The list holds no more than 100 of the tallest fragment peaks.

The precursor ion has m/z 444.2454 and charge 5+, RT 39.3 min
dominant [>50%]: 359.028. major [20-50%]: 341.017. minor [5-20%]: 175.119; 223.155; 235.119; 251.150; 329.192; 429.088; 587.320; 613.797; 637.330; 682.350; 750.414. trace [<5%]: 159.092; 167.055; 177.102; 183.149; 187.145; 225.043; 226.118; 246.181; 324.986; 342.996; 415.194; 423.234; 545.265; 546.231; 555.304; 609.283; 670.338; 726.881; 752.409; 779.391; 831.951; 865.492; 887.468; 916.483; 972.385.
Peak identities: y1 175.119 | a2 187.145 | y7²⁺ 423.234 | y9²⁺ 545.265 | y15³⁺ 587.320 | y10²⁺ 613.797 | y11²⁺ 670.338 | y12²⁺ 726.881 | y14²⁺ 831.951
Interpretation: LTDKPPLLIHEDNSARIER
Reliability: 90%
Modifications: none; Calculated monoisotopic mass: 2216.1913 Da; Explained intensity: 17%; From protein: Protein Shroom2 (Shroom2, A2ALU4); Location: 1051-1069; Taxon: Mus musculus; Stretches of unproven order: L1-K4, P6-L7, E11-D12, N13-E18

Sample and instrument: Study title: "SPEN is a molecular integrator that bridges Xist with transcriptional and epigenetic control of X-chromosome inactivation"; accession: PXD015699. The sample was taken from Mus musculus. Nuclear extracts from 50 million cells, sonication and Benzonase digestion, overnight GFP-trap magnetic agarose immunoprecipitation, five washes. Experimental condition: material: nuclear extract; extract: GFP-trap immunoprecipitate. Digestion protease: trypsin. How were the spectra acquired? On Q Exactive HF-X, using HCD.